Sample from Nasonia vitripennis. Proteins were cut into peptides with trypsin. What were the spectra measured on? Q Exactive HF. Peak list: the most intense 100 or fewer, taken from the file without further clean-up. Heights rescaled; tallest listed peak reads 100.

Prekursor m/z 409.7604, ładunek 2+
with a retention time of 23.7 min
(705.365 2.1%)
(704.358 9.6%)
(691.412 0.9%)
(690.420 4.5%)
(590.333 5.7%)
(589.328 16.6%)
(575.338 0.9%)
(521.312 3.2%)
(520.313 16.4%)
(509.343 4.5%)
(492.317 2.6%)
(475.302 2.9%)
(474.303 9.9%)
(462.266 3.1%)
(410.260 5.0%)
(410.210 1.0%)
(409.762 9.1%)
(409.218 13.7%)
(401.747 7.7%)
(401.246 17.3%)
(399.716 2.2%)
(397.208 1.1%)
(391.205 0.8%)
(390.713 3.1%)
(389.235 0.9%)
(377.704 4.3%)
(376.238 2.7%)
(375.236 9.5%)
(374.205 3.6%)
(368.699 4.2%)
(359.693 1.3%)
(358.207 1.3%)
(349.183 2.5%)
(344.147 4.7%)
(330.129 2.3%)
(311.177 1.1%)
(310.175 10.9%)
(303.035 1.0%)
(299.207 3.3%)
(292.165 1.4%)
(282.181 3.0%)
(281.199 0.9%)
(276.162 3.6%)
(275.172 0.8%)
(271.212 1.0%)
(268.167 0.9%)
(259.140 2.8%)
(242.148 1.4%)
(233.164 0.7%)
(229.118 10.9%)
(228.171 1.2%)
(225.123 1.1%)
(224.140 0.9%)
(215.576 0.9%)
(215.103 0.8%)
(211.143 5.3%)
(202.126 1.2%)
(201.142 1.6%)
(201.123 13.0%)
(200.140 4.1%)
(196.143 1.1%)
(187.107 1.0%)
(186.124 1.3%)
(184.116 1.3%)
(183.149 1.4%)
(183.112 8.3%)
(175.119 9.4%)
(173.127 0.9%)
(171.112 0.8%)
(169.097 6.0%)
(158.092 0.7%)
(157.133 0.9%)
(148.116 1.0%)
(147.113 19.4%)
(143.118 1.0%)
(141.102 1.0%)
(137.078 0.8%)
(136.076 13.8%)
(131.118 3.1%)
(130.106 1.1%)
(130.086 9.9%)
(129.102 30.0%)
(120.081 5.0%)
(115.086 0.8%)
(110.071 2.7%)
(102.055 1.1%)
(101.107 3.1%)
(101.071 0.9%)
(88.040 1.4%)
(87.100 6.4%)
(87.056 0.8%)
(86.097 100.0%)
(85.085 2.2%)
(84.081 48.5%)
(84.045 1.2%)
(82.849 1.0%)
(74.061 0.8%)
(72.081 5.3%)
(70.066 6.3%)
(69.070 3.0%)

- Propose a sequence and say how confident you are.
  KGIPLYK
Est. probability: 99%

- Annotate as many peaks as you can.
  [(147.113, "y1"), (310.175, "y2"), (520.313, "y4"), (690.420, "y6"), (186.124, "b2"), (299.207, "b3"), (509.343, "b5"), (129.102, "y1-H2O"), (130.086, "y1-NH3"), (292.165, "y2-H2O"), (169.097, "b2-NH3"), (281.199, "b3-H2O"), (282.181, "b3-NH3"), (492.317, "b5-NH3"), (101.107, "a1"), (271.212, "a3"), (401.246, "precursor-NH3^2"), (409.762, "precursor^2"), (143.118, "internal GI-CO"), (171.112, "internal GI"), (183.149, "internal IP-CO"), (211.143, "internal IP"), (268.167, "internal GIP"), (374.205, "internal PLY"), (70.066, "Imm-P"), (84.081, "Imm-K-NH3"), (86.097, "Imm-L/I"), (136.076, "Imm-Y"), (85.085, "Imm-K-NH3+i"), (87.100, "Imm-L/I+i"), (130.106, "y1-H2O+i"), (137.078, "Imm-Y+i"), (148.116, "y1+i"), (311.177, "y2+i"), (401.747, "precursor-NH3^2+i"), (410.260, "precursor^2+i"), (521.312, "y4+i")]
Another precursor seems to contribute: IDDVVTR, charge 2, m/z 409.22; its peaks: y1 175.119, b2 229.118, b3 344.147, y3 375.236, y4 474.303, y5 589.328, y6 704.358